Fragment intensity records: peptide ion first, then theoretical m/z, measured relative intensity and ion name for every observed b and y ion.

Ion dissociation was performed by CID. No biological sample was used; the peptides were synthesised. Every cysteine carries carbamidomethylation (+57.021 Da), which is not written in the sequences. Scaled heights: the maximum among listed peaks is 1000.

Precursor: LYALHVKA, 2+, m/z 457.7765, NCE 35
(218.150,100) (y2)
(227.642,40) (y4 2+)
(277.155,360) (b2)
(317.218,100) (y3)
(319.703,70) (y6 2+)
(348.192,160) (b3)
(349.205,40) (b6 2+)
(401.235,120) (y7 2+)
(413.253,330) (b7 2+)
(567.361,170) (y5)
(598.335,80) (b5)
(638.398,1000) (y6)
(697.403,120) (b6)
(801.462,120) (y7)

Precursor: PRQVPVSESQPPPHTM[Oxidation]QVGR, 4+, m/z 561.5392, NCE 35
(289.674,60) (b5 2+)
(331.209,20) (y3)
(339.208,60) (b6 2+)
(346.843,10) (y9 3+)
(379.194,280) (y10 3+)
(382.220,40) (b3)
(382.724,30) (b7 2+)
(422.708,60) (y7 2+)
(447.246,170) (b8 2+)
(450.891,70) (y12 3+)
(459.267,20) (y4)
(471.235,120) (y8 2+)
(481.288,190) (b4)
(490.762,330) (b9 2+)
(493.905,70) (y13 3+)
(512.935,40) (b14 3+)
(519.761,300) (y9 2+)
(522.916,130) (y14 3+)
(546.618,130) (b15 3+)
(554.791,1000) (b10 2+)
(555.939,150) (y15 3+)
(568.287,700) (y10 2+)
(578.341,20) (b5)
(588.290,110) (y16 3+)
(603.317,10) (b11 2+)
(606.303,20) (y5)
(621.312,10) (y17 3+)
(632.317,140) (y11 2+)
(638.316,10) (b17 3+)
(663.999,270) (y18 3+)
(671.339,10) (b18 3+)
(675.833,220) (y12 2+)
(677.409,150) (b6)
(690.346,30) (b19 3+)
(700.370,20) (b13 2+)
(707.350,60) (y6)
(716.032,30) (y19 3+)
(740.354,120) (y13 2+)
(764.441,40) (b7)
(783.870,80) (y14 2+)
(833.404,20) (y15 2+)
(844.409,20) (y7)
(893.484,60) (b8)
(941.462,60) (y8)
(980.516,10) (b9)
(1108.575,60) (b10)

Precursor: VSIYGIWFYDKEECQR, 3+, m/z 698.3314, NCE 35
(300.192,20) (b3)
(463.208,50) (y3)
(482.711,10) (y7 2+)
(564.243,40) (y8 2+)
(592.251,20) (y4)
(633.361,20) (b6)
(637.777,80) (y9 2+)
(686.850,40) (b11 2+)
(721.293,10) (y5)
(730.817,240) (y10 2+)
(751.372,20) (b12 2+)
(787.359,80) (y11 2+)
(815.870,670) (y12 2+)
(897.401,1000) (y13 2+)
(953.943,830) (y14 2+)
(997.459,360) (y15 2+)

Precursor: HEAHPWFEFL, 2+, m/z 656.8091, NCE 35
(267.109,40) (b2)
(279.170,120) (y2)
(338.146,30) (b3)
(379.672,30) (b6 2+)
(408.213,30) (y3)
(453.206,100) (b7 2+)
(475.205,320) (b4)
(517.728,650) (b8 2+)
(555.281,50) (y4)
(572.258,10) (b5)
(591.262,1000) (b9 2+)
(741.361,10) (y5)
(758.337,170) (b6)
(838.413,280) (y6)
(905.405,140) (b7)
(1034.448,210) (b8)
(1046.509,40) (y8)
(1175.552,30) (y9)
(1181.516,20) (b9)

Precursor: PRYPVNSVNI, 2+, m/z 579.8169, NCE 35
(246.145,375) (y2)
(254.161,104) (b2)
(345.213,31) (y3)
(364.198,42) (b6 2+)
(407.714,83) (b7 2+)
(417.224,94) (b3)
(432.245,31) (y4)
(457.248,156) (b8 2+)
(514.277,990) (b4)
(546.288,62) (y5)
(613.346,208) (b5)
(645.357,21) (y6)
(727.389,198) (b6)
(742.409,94) (y7)
(814.421,125) (b7)
(905.473,94) (y8)
(913.489,1000) (b8)
(1027.532,62) (b9)

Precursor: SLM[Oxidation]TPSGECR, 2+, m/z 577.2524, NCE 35
(201.123,18) (b2)
(335.150,109) (y2)
(348.159,109) (b3)
(449.206,309) (b4)
(477.194,673) (y8 2+)
(521.214,36) (y4)
(533.736,36) (y9 2+)
(546.259,18) (b5)
(608.246,55) (y5)
(705.298,1000) (y6)
(806.346,618) (y7)
(819.355,55) (b8)
(953.382,146) (y8)

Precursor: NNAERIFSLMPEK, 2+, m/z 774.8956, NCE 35
(276.155,20) (y2)
(373.208,370) (y3)
(504.249,120) (y4)
(523.275,10) (b9 2+)
(560.813,30) (y9 2+)
(585.274,30) (b5)
(617.333,30) (y5)
(625.334,20) (y10 2+)
(660.853,30) (y11 2+)
(698.358,20) (b6)
(701.843,20) (b12 2+)
(704.365,70) (y6)
(717.874,40) (y12 2+)
(845.426,80) (b7)
(851.433,40) (y7)
(932.458,40) (b8)
(964.517,20) (y8)
(1045.542,240) (b9)
(1120.618,30) (y9)
(1176.583,1000) (b10)
(1249.661,10) (y10)
(1402.678,90) (b12)

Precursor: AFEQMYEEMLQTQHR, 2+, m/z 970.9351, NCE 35
(312.178,80) (y2)
(348.155,40) (b3)
(440.236,170) (y3)
(457.237,20) (y7 2+)
(476.214,60) (b4)
(541.284,650) (y4)
(586.280,10) (y9 2+)
(607.254,160) (b5)
(667.812,40) (y10 2+)
(669.343,780) (y5)
(733.332,110) (y11 2+)
(770.318,140) (b6)
(782.427,710) (y6)
(797.361,260) (y12 2+)
(861.882,350) (y13 2+)
(883.879,70) (b14 2+)
(899.360,130) (b7)
(913.467,650) (y7)
(935.417,80) (y14 2+)
(1028.403,230) (b8)
(1042.510,730) (y8)
(1159.443,350) (b9)
(1171.552,860) (y9)
(1272.527,320) (b10)
(1334.616,1000) (y10)
(1400.586,140) (b11)
(1465.656,360) (y11)
(1501.634,90) (b12)
(1593.715,50) (y12)
(1629.692,30) (b13)
(1722.757,50) (y13)
(1766.751,150) (b14)

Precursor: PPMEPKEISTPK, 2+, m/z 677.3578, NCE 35
(244.166,170) (y2)
(326.153,30) (b3)
(345.213,30) (y3)
(432.245,30) (y4)
(450.263,60) (y8 2+)
(455.196,270) (b4)
(545.329,110) (y5)
(552.249,20) (b5)
(555.779,30) (b10 2+)
(580.305,100) (y10 2+)
(604.305,30) (b11 2+)
(628.831,1000) (y11 2+)
(802.467,10) (y7)
(809.386,70) (b7)
(899.520,430) (y8)
(922.470,90) (b8)
(1009.502,60) (b9)
(1028.562,70) (y9)
(1110.550,390) (b10)
(1159.603,90) (y10)
(1256.656,50) (y11)

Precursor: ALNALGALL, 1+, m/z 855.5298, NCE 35
(370.208,29) (b4)
(483.293,71) (b5)
(486.329,43) (y5)
(540.314,43) (b6)
(557.366,29) (y6)
(611.351,300) (b7)
(671.409,29) (y7)
(724.435,1000) (b8)

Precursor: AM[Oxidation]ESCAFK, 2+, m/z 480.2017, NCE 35
(147.113,63) (y1)
(219.080,206) (b2)
(263.128,16) (y4 2+)
(294.181,143) (y2)
(348.122,127) (b3)
(365.218,79) (y3)
(435.154,111) (b4)
(444.683,270) (y7 2+)
(525.249,63) (y4)
(595.185,32) (b5)
(612.281,349) (y5)
(666.222,79) (b6)
(741.324,1000) (y6)
(813.291,127) (b7)

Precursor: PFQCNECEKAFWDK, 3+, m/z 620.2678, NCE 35
(245.128,150) (b2)
(262.140,60) (y2)
(373.187,100) (b3)
(397.713,60) (y6 2+)
(448.219,60) (y3)
(533.218,120) (b4)
(542.250,80) (y8 2+)
(595.287,120) (y4)
(597.239,40) (b9 2+)
(606.771,40) (y9 2+)
(632.758,30) (b10 2+)
(647.261,40) (b5)
(663.793,80) (y10 2+)
(666.325,200) (y5)
(706.292,50) (b11 2+)
(743.808,520) (y11 2+)
(776.303,90) (b6)
(794.420,70) (y6)
(799.332,1000) (b12 2+)
(807.837,940) (y12 2+)
(856.845,280) (b13 2+)
(881.372,810) (y13 2+)
(923.462,60) (y7)
(936.334,20) (b7)
(1065.376,90) (b8)
(1083.493,30) (y8)
(1193.471,10) (b9)
(1264.509,10) (b10)